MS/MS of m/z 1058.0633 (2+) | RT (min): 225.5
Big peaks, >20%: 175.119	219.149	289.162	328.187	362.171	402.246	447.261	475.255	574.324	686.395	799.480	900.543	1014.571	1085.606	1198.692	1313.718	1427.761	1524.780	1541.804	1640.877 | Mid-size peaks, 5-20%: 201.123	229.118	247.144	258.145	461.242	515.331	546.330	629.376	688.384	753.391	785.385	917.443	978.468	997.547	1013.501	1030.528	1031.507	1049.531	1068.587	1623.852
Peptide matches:
1. FVDLVNNDLANTIGNLLNR: 99%
Molecular formula: C92H151N27O30
Error: +0.0 ppm
Cleavages seen: 16 of 18
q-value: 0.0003
Residues whose order the peaks leave open: F1-V2, N11-T12
Peak labels: 175.119 -> y1+, 201.123 -> int(DL-CO), 219.149 -> a2+, 229.118 -> int(DL), 247.144 -> b2+, 289.162 -> y2+, 328.187 -> int(VDL), 362.171 -> b3+, 402.246 -> y3+, 447.261 -> a4+, 475.255 -> b4+, 515.331 -> y4+, 546.330 -> a5+, 574.324 -> b5+, 629.376 -> y5+, 686.395 -> y6+, 785.385 -> b7-NH3+, 799.480 -> y7+, 917.443 -> b8+, 997.547 -> y9-NH3+, 1013.501 -> b9-NH3+, 1014.571 -> y9+, 1030.528 -> b9+, 1068.587 -> y10-NH3+, 1085.606 -> y10+, 1198.692 -> y11+, 1313.718 -> y12+, 1427.761 -> y13+, 1524.780 -> y14-NH3+, 1541.804 -> y14+, 1623.852 -> y15-NH3+, 1640.877 -> y15+

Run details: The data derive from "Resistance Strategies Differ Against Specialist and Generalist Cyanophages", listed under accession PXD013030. Conditions of this sample: organism: Synechococcus; treatment: cyanophage infection. Digestion was done with trypsin. Data were collected with HCD fragmentation on Q Exactive.